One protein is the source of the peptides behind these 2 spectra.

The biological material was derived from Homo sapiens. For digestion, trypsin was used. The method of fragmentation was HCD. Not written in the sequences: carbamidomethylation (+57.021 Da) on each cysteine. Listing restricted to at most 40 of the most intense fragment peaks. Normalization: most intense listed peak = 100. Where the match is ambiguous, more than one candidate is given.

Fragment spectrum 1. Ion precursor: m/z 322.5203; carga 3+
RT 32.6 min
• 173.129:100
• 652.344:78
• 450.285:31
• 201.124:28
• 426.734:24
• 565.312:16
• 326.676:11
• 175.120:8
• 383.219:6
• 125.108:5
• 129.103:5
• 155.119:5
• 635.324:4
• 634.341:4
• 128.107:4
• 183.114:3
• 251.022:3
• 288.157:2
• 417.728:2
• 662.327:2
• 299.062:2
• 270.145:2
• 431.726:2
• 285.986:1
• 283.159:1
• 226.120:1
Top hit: LSLSDKFR (secure, 99%)
Peak identities:
173.13,a2
175.12,y1
183.11,b2-H2O
201.12,b2
270.15,int. SLS-H2O
283.16,y4 2+
288.16,int. SLS
326.68,y5 2+
383.22,y6 2+
417.73,y7-H2O 2+
426.73,y7 2+
450.29,y3
565.31,y4
635.32,y5-NH3
652.34,y5

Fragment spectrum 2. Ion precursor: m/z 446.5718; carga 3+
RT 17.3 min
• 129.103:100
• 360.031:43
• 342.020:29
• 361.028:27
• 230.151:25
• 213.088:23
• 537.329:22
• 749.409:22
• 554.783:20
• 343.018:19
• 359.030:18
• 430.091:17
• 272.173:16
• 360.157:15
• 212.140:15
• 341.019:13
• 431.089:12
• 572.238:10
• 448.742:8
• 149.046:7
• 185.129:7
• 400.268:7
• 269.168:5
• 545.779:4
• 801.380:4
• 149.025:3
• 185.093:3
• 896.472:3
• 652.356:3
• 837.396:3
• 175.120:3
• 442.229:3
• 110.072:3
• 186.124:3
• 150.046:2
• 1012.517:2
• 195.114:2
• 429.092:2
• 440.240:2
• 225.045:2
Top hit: TKPDFPDHKPR (secure, 98%)
Peak identities:
110.07,imm H
175.12,y1
212.14,b2-H2O
230.15,b2
269.17,y4 2+
272.17,y2
360.16,int. PDF
400.27,y3
442.23,b4
448.74,y7 2+
537.33,y4
545.78,y9-H2O 2+
554.78,y9 2+
572.24,int. PDFPD
652.36,y5
749.41,y6
801.38,b7
896.47,y7

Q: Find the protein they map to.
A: Sterile alpha motif domain-containing protein 15 (SAMD15, Q9P1V8).

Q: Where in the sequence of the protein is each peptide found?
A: TKPDFPDHKPR (308-318), LSLSDKFR (449-456).

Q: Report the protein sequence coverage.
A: Coverage: 19 of 674 residues, 3%.